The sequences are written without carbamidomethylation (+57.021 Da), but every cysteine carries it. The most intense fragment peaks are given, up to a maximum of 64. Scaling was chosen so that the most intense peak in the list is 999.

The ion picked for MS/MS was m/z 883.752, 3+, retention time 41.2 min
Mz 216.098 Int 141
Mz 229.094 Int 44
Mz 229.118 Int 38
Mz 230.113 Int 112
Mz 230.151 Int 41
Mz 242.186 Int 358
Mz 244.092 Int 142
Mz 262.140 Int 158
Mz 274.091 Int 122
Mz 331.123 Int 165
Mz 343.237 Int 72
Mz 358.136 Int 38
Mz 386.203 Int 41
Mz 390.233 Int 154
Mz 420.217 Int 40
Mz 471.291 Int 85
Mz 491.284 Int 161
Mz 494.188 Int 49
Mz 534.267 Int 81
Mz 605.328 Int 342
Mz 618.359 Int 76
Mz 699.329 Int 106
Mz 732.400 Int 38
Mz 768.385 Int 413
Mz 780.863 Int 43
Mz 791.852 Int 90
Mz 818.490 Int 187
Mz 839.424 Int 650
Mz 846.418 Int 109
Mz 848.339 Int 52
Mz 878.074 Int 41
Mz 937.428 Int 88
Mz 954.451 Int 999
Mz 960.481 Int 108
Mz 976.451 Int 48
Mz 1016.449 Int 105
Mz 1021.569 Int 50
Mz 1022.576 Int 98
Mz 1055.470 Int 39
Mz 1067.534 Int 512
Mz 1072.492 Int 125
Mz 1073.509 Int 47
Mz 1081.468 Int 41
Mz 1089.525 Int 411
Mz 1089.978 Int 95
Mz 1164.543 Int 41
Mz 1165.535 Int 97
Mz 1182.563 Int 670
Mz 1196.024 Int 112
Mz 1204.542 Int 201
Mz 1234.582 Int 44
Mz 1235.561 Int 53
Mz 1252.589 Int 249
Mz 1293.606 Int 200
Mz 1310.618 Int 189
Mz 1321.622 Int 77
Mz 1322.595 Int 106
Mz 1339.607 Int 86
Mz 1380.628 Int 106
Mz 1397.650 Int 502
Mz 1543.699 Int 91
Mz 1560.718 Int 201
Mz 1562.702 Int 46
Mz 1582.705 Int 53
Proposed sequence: LKTQFNNNEYSQDLDAYNTKDK
Estimated probability: 99%
Mods: none
Chemical formula: C114H173N31O42
Theoretical neutral mass: 2648.2354 Da
Bonds covered: 18 of 21
Species: Homo sapiens
Peak assignments:
216.098  SQ internal
229.094  NN internal
229.118  DL internal
230.113  TQ internal
230.151  KT internal
242.186  b2
244.092  NE internal
262.140  y2
331.123  SQD internal
343.237  b3
358.136  NNE internal
390.233  y3
420.217  y7 2+
471.291  b4
491.284  y4
494.188  NEYS internal
534.267  y9 2+
605.328  y5
618.359  b5
699.329  y12 2+
732.400  b6
768.385  y6
780.863  y13 2+
791.852  b13 2+
839.424  y7
878.074  parent-NH3 3+
937.428  y8-NH3
954.451  y8
960.481  b8
1016.449  y17 2+
1067.534  y9
1072.492  b9-NH3
1081.468  y18-NH3 2+
1089.525  b9
1089.978  y18 2+
1164.543  y10-H2O
1165.535  y10-NH3
1182.563  y10
1196.024  y20-NH3 2+
1204.542  y20 2+
1234.582  b10-H2O
1235.561  b10-NH3
1252.589  b10
1293.606  y11-NH3
1310.618  y11
1321.622  b11-H2O
1322.595  b11-NH3
1339.607  b11
1380.628  y12-NH3
1397.650  y12
1543.699  y13-NH3
1560.718  y13
1582.705  b13

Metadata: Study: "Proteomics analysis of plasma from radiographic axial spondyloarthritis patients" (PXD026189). This one is from Homo sapiens. The sample: material: depleted plasma; treatment: adalimumab; clinical group: axial spondyloarthritis, responder. Peptides were produced with trypsin as the protease. Spectra from Q Exactive HF.